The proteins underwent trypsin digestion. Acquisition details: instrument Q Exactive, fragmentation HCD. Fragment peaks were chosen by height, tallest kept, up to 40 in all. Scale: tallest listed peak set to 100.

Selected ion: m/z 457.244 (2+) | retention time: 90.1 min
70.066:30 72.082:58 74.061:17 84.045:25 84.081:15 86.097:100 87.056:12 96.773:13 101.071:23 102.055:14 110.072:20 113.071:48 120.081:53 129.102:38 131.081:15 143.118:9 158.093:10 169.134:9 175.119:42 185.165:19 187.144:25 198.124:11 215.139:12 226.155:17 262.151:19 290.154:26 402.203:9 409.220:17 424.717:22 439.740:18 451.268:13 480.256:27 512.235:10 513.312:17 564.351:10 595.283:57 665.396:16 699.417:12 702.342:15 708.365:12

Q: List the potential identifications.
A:
1. M(+15.99)TTLLYR [very strong, 99%]

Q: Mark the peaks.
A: immonium T 74.061, immonium L/I 86.097, y1-NH3 158.093, y1 175.119, y3 451.268, y4 564.351, y5 665.396

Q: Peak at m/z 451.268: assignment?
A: m/z 451.268 = y3; the last 3 residues (LYR), charge 1+.

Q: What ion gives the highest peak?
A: The ion at m/z 86.097 is immonium L/I, corresponding to the immonium ion of leucine or isoleucine.

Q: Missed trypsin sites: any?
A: The peptide contains none.

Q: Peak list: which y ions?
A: y1, y3, y4 and y5.